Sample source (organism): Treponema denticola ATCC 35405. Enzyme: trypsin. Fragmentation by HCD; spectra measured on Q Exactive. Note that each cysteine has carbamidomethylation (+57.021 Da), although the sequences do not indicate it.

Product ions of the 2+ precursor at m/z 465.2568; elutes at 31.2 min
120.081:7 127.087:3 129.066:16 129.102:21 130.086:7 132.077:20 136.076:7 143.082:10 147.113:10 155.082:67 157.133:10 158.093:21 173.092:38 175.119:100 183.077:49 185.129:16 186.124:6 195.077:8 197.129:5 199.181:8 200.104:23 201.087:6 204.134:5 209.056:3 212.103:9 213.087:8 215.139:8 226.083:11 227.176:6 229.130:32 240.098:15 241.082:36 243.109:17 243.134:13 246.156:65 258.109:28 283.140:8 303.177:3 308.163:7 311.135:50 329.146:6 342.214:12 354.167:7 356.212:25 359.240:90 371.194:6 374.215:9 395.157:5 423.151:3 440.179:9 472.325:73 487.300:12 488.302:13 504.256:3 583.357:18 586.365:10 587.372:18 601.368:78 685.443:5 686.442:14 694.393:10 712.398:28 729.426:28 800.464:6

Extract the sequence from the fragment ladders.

Neutral precursor mass: 928.499 Da, from m/z 465.2568 at charge 2+.

The y ladder begins at 19.018 (water plus a proton) and is read from the C-terminus:
y1 175.119: +156.101 = R
y2 246.156: +71.037 = A
y3 359.240: +113.084 = L/I
y4 472.325: +113.085 = L/I
y5 601.368: +129.043 = E
y6 729.426: +128.058 = Q
y7 800.464: +71.038 = A
MH+ - last y ion: 129.04 = E

b ladder from the N-terminus, baseline proton = 1.007:
b2 201.087: +200.080 = possibly A + E (order not shown)
b3 329.146: +128.059 = Q

So the match is EAQEIIAR, and its mass works out to 928.498 Da. The steps do not tell L from I, so the letters chosen there are not shown by the ladders.

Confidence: 0.99
Identified fragments: 157.133 internal IA-CO, 158.093 y1-NH3, 173.092 a2, 175.119 y1, 183.077 b2-H2O, 185.129 internal IA, 199.181 internal II-CO, 200.104 internal AQ, 201.087 b2, 215.139 internal EI-CO, 227.176 internal II, 229.130 y2-NH3, 240.098 internal QE-H2O, 243.134 internal EI, 246.156 y2, 258.109 internal QE, 311.135 b3-H2O, 329.146 b3, 342.214 y3-NH3, 356.212 y6-H2O²⁺, 359.240 y3, 371.194 internal QEI, 440.179 b4-H2O, 472.325 y4, 583.357 y5-H2O, 601.368 y5, 712.398 y6-NH3, 729.426 y6, 800.464 y7